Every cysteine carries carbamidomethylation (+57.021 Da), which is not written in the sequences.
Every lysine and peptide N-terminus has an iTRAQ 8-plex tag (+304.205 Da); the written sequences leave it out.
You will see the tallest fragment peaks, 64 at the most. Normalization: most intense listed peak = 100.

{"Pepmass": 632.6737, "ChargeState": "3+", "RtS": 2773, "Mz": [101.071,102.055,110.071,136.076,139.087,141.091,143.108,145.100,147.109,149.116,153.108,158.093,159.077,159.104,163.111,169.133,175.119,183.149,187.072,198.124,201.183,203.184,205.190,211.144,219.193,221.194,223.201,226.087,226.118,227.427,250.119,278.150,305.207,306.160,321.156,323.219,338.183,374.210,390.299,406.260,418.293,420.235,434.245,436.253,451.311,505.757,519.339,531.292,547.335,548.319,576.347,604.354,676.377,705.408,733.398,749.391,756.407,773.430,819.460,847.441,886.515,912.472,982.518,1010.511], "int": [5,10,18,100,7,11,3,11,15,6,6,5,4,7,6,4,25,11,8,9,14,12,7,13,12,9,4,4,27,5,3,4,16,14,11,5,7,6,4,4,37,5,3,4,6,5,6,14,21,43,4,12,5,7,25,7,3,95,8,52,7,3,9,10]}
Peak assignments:
175.119 y1
338.183 y2
548.319 y4
676.377 y5
773.430 y6
886.515 y7
418.293 b1
547.335 b2
604.354 b3
733.398 b4
847.441 b5
1010.511 b6
158.093 y1-NH3
321.156 y2-NH3
434.245 y3-NH3
531.292 y4-NH3
756.407 y6-NH3
390.299 a1
519.339 a2
705.408 a4
982.518 a6
159.077 int EG-CO
183.149 int LP-CO
187.072 int EG
198.124 int PQ-CO
211.144 int LP
226.118 int PQ
374.210 int YLP
436.253 int LPQP
101.071 Imm-Q
102.055 Imm-E
136.076 Imm-Y
Assignment: IEGENYLPQPIYR
Confidence: 99%
Modified residues: only the fixed ones
Formula: C80[13C]7H134N21[15N]O25
Theoretical neutral mass: 1895.0096 Da
Error: -5.4 ppm
Share of listed intensity explained: 71%
Backbone bonds with an ion: 11 of 12

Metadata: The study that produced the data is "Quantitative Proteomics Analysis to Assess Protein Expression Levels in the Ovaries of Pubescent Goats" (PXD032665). Source organism: Capra hircus. Recorded for this sample: strain: Anhui white goat; material: ovary; itraq mix: prepubertal and pubertal ovaries. The sample was digested using trypsin. The spectra were recorded on Q Exactive HF.